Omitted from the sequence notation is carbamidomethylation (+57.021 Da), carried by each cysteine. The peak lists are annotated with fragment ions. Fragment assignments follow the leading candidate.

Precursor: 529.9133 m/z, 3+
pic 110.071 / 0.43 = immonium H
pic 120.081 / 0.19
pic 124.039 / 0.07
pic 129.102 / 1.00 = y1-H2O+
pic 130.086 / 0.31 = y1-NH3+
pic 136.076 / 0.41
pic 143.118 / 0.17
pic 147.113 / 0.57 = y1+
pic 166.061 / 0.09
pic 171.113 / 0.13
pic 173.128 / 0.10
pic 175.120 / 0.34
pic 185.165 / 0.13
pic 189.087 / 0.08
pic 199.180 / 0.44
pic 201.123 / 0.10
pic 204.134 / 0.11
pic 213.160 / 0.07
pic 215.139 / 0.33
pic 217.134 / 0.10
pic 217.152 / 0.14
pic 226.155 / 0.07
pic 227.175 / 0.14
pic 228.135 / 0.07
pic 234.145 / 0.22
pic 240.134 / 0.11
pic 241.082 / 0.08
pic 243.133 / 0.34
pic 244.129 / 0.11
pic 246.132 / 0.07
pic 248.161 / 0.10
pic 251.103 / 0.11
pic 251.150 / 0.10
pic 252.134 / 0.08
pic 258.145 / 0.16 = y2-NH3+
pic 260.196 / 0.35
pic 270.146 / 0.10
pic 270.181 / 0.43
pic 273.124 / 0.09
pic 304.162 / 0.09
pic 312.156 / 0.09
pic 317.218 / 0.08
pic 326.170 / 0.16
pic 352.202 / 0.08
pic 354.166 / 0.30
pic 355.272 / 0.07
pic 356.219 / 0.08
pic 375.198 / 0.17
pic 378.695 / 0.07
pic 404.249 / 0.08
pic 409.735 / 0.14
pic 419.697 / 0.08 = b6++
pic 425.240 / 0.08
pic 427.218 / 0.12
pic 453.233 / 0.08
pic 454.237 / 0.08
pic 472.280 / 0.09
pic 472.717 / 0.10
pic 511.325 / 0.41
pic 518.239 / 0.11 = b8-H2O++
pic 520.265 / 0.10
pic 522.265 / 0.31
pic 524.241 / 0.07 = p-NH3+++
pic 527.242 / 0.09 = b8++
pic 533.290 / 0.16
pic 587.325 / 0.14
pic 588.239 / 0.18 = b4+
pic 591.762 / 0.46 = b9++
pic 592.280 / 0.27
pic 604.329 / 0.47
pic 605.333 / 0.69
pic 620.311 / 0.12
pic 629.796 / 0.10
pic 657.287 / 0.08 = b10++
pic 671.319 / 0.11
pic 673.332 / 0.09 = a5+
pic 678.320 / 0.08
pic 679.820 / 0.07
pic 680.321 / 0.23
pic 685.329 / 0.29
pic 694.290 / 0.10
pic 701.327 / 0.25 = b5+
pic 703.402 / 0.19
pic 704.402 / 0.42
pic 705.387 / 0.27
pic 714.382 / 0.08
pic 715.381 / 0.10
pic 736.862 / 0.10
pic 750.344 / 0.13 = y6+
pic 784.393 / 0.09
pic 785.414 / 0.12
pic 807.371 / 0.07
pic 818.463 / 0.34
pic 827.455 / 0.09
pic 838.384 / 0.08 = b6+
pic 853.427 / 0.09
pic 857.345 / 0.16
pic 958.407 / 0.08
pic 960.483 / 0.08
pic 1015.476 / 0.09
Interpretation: (+26)-RM(ox)EELHSQEMQK
Chance of being right: 0.60
Alternative assignments: anything else (0.40)

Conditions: Species of origin: Mus musculus. Recorded for this sample: strain: C57BL/6; material: jejunum enterocytes. The sample was digested using trypsin. The spectra were recorded with HCD fragmentation.